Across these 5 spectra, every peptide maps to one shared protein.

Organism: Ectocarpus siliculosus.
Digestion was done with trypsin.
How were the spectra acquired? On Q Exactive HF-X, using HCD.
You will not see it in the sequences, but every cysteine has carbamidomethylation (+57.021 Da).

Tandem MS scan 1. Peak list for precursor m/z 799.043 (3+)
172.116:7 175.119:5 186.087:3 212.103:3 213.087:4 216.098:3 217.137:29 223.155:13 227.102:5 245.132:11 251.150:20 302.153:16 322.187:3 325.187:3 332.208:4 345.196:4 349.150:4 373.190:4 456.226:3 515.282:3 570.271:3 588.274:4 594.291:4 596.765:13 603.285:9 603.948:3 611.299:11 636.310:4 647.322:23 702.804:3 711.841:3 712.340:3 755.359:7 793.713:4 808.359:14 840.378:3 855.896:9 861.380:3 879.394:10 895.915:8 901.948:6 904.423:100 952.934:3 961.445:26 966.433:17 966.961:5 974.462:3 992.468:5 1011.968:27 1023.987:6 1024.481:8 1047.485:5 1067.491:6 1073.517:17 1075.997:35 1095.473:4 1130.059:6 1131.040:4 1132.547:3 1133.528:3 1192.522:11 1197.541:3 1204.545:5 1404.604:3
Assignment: MLGATNPNSSEPGSLRGDYCIR [99%]
Fragment annotation:
175.12: y1
611.30: y4
647.32: y11²⁺
711.84: y12²⁺
755.36: y13²⁺
855.90: y15²⁺
904.42: y16²⁺
961.45: y17²⁺
1011.97: y18²⁺
1047.49: y19²⁺
1076.00: y20²⁺
1132.55: y21²⁺
245.13: b2
302.15: b3
373.19: b4
895.92: y16-NH3²⁺
952.93: y17-NH3²⁺
1067.49: y20-NH3²⁺
456.23: b5-H2O
570.27: b6-H2O
217.14: a2
345.20: a4
212.10: int(NP)
216.10: int(TN)
227.10: int(EP)
712.34: y12²⁺ iso1

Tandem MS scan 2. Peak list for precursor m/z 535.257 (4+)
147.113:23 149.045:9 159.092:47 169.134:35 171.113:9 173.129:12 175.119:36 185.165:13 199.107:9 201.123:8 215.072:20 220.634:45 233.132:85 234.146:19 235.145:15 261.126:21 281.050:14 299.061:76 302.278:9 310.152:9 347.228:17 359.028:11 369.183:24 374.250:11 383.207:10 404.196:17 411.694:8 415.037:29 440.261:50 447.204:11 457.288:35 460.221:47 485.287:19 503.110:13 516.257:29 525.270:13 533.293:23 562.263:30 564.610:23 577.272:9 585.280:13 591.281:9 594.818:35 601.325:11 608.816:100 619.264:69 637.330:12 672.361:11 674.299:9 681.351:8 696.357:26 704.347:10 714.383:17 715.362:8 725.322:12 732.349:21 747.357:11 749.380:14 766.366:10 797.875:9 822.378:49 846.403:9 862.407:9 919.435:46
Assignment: M[Oxidation]IWPTKEM[Oxidation]AANHYADLSK [99%]
Fragment annotation:
147.11: y1
234.15: y2
347.23: y3
533.29: y5
696.36: y6
747.36: y13²⁺
797.88: y14²⁺
846.40: y15²⁺
564.61: y15³⁺
261.13: b2
447.20: b3
674.30: y12-H2O²⁺
715.36: y13-CH4SO²⁺
383.21: b3-CH4SO
233.13: a2
159.09: immonium W

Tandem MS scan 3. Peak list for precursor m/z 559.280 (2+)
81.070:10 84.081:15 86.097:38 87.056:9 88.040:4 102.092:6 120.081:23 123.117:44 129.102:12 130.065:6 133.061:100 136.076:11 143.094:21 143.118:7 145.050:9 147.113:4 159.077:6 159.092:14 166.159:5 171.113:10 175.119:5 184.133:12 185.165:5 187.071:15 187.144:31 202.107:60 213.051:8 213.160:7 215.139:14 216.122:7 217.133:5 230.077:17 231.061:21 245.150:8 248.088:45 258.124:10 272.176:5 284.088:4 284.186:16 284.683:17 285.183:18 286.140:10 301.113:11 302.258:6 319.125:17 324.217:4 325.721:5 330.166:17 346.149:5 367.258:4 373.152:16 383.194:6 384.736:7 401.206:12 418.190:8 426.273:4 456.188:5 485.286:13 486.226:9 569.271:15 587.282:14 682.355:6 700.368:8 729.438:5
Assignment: TLDAWIVADN [99%]
Fragment annotation:
133.06: y1
248.09: y2
319.13: y3
418.19: y4
215.14: b2
330.17: b3
401.21: b4
587.28: b5
700.37: b6
230.08: y2-H2O
231.06: y2-NH3
301.11: y3-H2O
383.19: b4-H2O
569.27: b5-H2O
682.36: b6-H2O
187.14: a2
143.12: int(VA-CO)
159.08: int(DA-CO)
171.11: int(VA)
185.17: int(IV-CO)
187.07: int(DA)
213.16: int(IV)
258.12: int(AW)
286.14: int(VAD)
373.15: int(DAW)
86.10: immonium L/I
87.06: immonium N
88.04: immonium D
159.09: immonium W

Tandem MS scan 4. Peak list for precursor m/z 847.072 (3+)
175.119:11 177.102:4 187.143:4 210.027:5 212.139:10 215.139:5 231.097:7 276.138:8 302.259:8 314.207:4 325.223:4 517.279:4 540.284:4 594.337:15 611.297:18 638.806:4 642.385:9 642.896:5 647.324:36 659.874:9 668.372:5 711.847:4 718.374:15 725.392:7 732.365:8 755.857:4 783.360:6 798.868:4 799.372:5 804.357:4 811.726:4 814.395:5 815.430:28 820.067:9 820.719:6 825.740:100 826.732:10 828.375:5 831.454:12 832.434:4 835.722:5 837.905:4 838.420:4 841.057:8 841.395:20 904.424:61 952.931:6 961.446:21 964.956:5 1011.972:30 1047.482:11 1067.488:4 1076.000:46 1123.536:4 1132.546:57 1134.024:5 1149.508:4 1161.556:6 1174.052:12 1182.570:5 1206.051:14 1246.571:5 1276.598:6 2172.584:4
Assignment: KM[Oxidation]LGATNPNSSEPGSLRGDYCIR [99%]
Fragment annotation:
175.12: y1
611.30: y4
783.36: y6
647.32: y11²⁺
711.85: y12²⁺
798.87: y14²⁺
904.42: y16²⁺
961.45: y17²⁺
1011.97: y18²⁺
1047.48: y19²⁺
1076.00: y20²⁺
1132.55: y21²⁺
1206.05: y22²⁺
276.14: b2
517.28: b5
732.37: b7
1246.57: b12
964.96: b19²⁺
1276.60: y11-NH3
638.81: y11-NH3²⁺
952.93: y17-NH3²⁺
1067.49: y20-NH3²⁺
1123.54: y21-H2O²⁺
212.14: b2-CH4SO
325.22: b3-CH4SO
668.37: b7-CH4SO
1182.57: b12-CH4SO
1174.05: b22-H2O²⁺
825.74: prec-CH4SO³⁺
841.06: prec-H2O³⁺
841.40: prec-NH3³⁺
799.37: y14²⁺ iso1

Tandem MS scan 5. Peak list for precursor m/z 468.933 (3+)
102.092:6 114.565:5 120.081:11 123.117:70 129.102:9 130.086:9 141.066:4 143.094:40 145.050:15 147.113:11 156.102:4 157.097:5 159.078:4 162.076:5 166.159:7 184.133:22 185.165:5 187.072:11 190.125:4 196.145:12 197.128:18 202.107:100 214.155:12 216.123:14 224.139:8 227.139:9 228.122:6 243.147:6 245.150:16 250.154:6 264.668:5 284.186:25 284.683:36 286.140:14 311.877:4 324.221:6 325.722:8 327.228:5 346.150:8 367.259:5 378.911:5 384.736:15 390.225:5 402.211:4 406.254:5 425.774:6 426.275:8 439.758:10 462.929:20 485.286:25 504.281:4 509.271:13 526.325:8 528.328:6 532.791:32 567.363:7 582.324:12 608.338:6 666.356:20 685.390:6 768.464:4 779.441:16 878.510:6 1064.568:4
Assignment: QLVGEVISRFEK [99%]
Fragment annotation:
147.11: y1
666.36: y5
779.44: y6
390.23: y6²⁺
878.51: y7
439.76: y7²⁺
504.28: y8²⁺
1064.57: y9
532.79: y9²⁺
582.32: y10²⁺
129.10: y1-H2O
130.09: y1-NH3
224.14: b2-H2O
509.27: b5-H2O
608.34: b6-H2O
214.16: a2
462.93: prec-H2O³⁺
286.14: int(VGE)
120.08: immonium F

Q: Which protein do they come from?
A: nucleoside-diphosphate kinase (Esi_0101_0041, D7FGR6).

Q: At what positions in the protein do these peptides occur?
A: QLVGEVISRFEK (102-113), MIWPTKEMAANHYADLSK (123-140), KMLGATNPNSSEPGSLRGDYCIR (172-194), MLGATNPNSSEPGSLRGDYCIR (173-194), TLDAWIVADN (228-237).

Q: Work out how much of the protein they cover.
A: 63/237 residues (27%).